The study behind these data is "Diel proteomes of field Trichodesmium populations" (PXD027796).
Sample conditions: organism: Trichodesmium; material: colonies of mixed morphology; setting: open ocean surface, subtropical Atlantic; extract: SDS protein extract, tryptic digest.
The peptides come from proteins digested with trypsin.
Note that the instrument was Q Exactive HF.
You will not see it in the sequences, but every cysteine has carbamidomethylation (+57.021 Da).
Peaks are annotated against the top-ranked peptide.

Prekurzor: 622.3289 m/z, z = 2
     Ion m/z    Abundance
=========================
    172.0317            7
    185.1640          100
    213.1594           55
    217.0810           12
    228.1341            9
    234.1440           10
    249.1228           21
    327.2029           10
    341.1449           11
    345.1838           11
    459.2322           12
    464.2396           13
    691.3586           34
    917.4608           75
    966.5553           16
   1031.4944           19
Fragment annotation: y2 +SK at 234.1440, y4 +SE[Methyl] at 464.2396, y6 +NL at 691.3586, y8 +PE at 917.4608, y8^2 at 459.2322, y9 +N at 1031.4944, b2 +VI at 213.1594, b3 +N at 327.2029, a2 at 185.1640, internal IN at 228.1341, internal NPE at 341.1449
Peptide call: VINPENLSE[Methyl]SK 85%
PTMs: methylation on E9; Molecular formula: C53H90N14O20; Calculated monoisotopic mass: 1242.6456 Da; Share of listed intensity explained: 84%; Bonds covered: 5 of 10